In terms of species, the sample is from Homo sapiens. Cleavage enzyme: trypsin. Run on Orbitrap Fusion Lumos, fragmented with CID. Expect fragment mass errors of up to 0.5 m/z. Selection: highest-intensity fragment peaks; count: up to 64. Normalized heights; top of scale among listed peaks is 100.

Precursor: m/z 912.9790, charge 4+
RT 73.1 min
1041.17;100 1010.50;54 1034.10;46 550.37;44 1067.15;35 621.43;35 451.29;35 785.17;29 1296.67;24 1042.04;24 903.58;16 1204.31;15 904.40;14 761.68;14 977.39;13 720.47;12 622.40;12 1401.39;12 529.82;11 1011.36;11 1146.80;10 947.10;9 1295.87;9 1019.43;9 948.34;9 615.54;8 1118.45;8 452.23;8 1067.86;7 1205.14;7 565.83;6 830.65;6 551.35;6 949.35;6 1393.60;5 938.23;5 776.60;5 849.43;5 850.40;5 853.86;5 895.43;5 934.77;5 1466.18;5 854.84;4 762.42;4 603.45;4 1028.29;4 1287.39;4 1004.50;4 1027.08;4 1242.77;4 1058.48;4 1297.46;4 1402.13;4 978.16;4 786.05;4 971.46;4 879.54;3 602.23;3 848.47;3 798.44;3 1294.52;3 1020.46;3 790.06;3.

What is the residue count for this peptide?
It contains 30 residues.

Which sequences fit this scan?
(+304.21)-GLGHGAFGEVYEGQVSGMPNDPSPLQVAVK(+304.21), probability 99%

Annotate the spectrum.
b18++ at 1041.17, y2+ at 550.37, y3+ at 621.43, y1+ at 451.29, y12++ at 785.17, b15++ at 903.58, b21++ at 1204.31, b12++ at 761.68, y4+ at 720.47, y3+ iso1 at 622.40, b25++ at 1401.39, y7++ at 529.82, b20++ at 1146.80, b16++ at 947.10, b23++ at 1295.87, b10++ at 615.54, y1+ iso1 at 452.23, b9++ at 565.83, y2+ iso1 at 551.35, y3-H2O+ at 603.45, y9+ at 1242.77, y5+ at 848.47, b13++ at 790.06

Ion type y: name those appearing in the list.
y1, y2, y3, y4, y5, y7, y9 and y12.

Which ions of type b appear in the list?
b9, b10, b12, b13, b15, b16, b18, b20, b21, b23 and b25.

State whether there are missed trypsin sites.
None were missed.